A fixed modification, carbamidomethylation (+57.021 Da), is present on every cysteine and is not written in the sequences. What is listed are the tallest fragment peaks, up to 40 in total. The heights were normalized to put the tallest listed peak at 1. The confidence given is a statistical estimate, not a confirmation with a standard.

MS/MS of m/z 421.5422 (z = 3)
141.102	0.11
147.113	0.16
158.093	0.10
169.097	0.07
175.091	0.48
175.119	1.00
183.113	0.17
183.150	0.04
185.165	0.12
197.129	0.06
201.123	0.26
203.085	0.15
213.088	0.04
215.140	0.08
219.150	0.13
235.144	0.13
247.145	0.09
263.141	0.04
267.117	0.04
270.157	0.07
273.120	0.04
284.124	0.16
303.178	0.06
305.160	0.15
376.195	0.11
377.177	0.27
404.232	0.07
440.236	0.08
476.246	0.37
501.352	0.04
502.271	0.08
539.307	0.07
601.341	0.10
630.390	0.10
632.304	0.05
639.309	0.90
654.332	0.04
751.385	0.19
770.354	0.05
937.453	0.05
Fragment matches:
- 158.093: y1-NH3+
- 175.119: y1+
- 201.123: a2+
- 270.157: y4++
- 284.124: int(PAD)
- 303.178: y2+
- 376.195: y6++
- 440.236: y3+
- 539.307: y4+
- 654.332: y5+
- 751.385: y6+
- 937.453: y8+
Match: EVPADPDVHQR, probability 99%
Molecular formula: C53H83N17O19
Monoisotopic mass: 1261.6051 Da
Bonds covered: 7 of 10
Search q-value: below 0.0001
Order not shown by the fragments: E1-P3, A4-D5

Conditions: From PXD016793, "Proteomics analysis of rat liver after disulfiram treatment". The sample is from Rattus norvegicus. Experimental condition: strain: Sprague-Dawley; material: liver; treatment: disulfiram; dose: 100 mg/kg body weight; medium: standard diet; time: 12 weeks. Protein digestion was performed with trypsin. Recorded with HCD fragmentation (instrument: Q Exactive).